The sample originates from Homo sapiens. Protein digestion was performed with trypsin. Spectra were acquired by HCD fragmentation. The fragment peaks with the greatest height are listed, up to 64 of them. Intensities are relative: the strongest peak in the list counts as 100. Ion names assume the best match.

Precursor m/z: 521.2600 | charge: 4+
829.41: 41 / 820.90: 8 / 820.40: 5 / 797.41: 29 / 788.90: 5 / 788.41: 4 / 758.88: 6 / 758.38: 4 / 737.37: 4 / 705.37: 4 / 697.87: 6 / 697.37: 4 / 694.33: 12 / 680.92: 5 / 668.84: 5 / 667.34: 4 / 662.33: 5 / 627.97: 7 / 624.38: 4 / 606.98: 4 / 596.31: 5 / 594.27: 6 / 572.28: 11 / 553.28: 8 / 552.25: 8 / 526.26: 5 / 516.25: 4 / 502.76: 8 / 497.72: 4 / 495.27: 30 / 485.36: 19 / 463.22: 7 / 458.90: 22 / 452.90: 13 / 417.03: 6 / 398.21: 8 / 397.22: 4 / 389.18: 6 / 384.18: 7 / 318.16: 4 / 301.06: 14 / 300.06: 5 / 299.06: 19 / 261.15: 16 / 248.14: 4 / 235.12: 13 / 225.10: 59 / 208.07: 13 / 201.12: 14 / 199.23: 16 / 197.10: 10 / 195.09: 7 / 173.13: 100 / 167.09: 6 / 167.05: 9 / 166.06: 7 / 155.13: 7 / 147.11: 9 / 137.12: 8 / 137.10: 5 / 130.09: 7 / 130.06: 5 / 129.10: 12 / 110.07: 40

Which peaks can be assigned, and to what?
147.11 [y1 +K], 261.15 [y2 +N], 398.21 [y3 +H], 495.27 [y4 +P], 248.14 [y4²⁺], 596.31 [y5 +T], 668.84 [y12²⁺], 737.37 [y13²⁺ +H], 829.41 [y15²⁺ +PS], 553.28 [y15³⁺], 627.97 [y17³⁺ +SH], 201.12 [b2 +SL], 572.28 [b11²⁺], 694.33 [b13²⁺ +PM[+15.9949]], 463.22 [b13³⁺], 129.10 [y1-H2O], 130.09 [y1-NH3], 705.37 [y13-CH4SO²⁺], 797.41 [y15-CH4SO²⁺], 820.40 [y15-H2O²⁺], 820.90 [y15-NH3²⁺], 173.13 [a2], 197.10 [SH-CO internal], 225.10 [SH internal], 235.12 [HP internal], 110.07 [immonium H]

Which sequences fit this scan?
SLSHPSHSRPGPM[+15.9949]VTPHNK (prob. 99%)

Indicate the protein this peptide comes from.
Protein SPT2 homolog (SPTY2D1, Q68D10), residues 344 to 362.

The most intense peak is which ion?
The peak at m/z 173.13 is assigned to a2, which represents the first 2 residues (SL), charge 1+, minus CO.